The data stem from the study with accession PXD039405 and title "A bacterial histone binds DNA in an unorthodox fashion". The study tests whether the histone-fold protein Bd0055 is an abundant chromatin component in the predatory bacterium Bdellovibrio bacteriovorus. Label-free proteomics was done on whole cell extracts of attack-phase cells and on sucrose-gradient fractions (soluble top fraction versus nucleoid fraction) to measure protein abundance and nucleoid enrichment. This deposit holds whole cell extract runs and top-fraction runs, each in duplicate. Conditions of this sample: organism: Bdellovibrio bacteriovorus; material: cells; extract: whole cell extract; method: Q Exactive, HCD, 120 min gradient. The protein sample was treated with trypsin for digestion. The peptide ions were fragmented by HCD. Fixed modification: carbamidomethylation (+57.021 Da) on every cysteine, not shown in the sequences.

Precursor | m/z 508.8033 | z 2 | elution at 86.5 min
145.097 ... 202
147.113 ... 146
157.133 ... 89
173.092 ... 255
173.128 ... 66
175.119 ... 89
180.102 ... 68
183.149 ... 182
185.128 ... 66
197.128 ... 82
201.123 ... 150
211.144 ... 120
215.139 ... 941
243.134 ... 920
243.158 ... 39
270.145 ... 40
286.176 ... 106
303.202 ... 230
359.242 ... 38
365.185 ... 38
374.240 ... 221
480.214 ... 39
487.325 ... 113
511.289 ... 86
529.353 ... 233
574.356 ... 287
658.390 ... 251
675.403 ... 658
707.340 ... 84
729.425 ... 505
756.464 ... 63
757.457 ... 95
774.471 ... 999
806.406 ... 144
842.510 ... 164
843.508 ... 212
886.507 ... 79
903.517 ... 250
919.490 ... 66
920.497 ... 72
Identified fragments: 147.113 y1, 303.202 y3, 374.240 y4, 487.325 y5, 574.356 y6, 675.403 y7, 774.471 y8, 903.517 y9, 243.134 b2, 286.176 y3-NH3, 756.464 y8-H2O, 215.139 a2, 157.133 internal LA-CO, 173.128 internal VT-CO, 185.128 internal LA, 201.123 internal VT
Top candidate: LEVTSLAGVK 0.99
Theoretical neutral mass: 1015.5914 Da; Intensity explained: 62%; Bond coverage: 8 of 9; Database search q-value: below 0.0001; Protein: Hemagglutinin (B9G79_17280, A0A1Z3NCJ6); Residues: 116-125; Species: Bdellovibrio bacteriovorus; Neutral mass: 1015.592 Da; Order not shown by the fragments: G8-V9